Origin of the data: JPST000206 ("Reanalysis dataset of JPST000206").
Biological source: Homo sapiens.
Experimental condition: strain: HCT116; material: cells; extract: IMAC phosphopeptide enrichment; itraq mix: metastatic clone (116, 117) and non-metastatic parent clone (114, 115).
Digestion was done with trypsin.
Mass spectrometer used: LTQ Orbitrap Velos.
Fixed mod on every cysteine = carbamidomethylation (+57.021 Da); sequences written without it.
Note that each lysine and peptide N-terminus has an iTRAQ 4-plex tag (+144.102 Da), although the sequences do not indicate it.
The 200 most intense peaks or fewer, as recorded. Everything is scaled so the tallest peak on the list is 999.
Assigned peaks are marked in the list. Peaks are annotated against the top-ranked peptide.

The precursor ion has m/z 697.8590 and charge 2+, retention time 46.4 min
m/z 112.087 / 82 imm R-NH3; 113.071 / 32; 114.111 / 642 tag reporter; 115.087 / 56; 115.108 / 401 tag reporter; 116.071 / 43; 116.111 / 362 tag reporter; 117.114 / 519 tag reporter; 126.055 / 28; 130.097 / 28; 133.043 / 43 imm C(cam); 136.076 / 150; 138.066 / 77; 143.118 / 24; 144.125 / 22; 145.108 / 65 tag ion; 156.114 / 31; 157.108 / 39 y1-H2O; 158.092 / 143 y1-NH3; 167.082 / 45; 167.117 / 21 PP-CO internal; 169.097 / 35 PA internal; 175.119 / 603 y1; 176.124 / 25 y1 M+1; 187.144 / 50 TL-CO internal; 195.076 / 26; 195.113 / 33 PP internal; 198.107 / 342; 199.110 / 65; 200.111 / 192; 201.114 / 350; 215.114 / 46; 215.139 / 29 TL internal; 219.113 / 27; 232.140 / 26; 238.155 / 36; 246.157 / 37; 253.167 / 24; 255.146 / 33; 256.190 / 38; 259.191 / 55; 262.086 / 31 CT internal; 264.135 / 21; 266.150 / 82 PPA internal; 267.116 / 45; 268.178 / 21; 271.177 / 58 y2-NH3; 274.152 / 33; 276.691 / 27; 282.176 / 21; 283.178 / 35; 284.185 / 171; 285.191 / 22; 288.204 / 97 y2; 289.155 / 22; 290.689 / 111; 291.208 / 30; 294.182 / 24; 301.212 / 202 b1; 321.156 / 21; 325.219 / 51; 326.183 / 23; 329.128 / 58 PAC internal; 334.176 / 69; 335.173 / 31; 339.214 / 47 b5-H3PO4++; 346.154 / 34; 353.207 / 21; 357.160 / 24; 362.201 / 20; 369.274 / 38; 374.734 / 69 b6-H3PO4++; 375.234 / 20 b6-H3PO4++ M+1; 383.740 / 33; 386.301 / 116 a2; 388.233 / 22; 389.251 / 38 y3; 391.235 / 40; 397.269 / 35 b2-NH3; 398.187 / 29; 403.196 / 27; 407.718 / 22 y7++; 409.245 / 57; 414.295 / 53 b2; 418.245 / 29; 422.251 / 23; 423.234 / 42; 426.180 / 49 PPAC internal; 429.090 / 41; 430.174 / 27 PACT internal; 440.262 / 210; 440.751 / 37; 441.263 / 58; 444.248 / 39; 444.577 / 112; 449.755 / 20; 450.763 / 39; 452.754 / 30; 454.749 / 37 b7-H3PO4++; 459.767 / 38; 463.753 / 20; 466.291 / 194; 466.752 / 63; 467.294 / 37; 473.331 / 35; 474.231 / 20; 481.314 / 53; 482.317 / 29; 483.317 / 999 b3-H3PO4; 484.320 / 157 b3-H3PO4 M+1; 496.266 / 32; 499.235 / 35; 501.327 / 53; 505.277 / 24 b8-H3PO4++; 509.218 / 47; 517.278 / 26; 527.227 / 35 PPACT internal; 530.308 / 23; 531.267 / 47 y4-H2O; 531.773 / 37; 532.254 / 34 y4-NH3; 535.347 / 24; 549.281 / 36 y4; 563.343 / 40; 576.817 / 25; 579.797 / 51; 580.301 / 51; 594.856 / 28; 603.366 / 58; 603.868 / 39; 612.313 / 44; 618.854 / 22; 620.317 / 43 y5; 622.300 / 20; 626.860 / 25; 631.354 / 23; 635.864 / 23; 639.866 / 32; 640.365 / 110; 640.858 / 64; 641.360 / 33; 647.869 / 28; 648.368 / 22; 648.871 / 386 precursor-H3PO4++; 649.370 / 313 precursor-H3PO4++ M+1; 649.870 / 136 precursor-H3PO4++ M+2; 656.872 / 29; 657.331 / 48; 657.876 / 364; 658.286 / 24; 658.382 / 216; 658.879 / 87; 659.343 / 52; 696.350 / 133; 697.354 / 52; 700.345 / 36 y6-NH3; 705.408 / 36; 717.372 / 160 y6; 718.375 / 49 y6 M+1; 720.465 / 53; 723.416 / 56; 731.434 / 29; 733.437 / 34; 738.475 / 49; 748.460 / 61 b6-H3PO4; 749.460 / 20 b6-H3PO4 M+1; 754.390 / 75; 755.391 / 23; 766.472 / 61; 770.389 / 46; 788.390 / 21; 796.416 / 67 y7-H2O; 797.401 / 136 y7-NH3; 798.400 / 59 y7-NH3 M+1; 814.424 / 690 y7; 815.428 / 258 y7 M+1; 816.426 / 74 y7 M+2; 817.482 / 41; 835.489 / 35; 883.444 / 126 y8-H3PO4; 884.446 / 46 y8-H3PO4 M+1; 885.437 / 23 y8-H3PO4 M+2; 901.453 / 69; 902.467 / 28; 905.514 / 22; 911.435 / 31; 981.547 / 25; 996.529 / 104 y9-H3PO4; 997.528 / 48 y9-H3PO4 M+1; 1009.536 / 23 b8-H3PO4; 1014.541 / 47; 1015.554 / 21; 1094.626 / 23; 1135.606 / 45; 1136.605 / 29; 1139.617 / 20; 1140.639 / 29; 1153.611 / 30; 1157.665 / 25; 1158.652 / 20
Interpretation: RLS(+79.97)PPACTLR (confidence 0.99)
Elemental formula: C53[13C]3H100N18[15N]O18PS | Error: +0.8 ppm | Intensity explained: 54% | Bond coverage: 9 of 9 | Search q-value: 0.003 | Source protein: Homeobox protein MSX-1 (MSX1, P28360) | Location: 158-167 | Protein's organism: Homo sapiens | Observed mass: 1393.703 Da | Residues the ladder does not order: none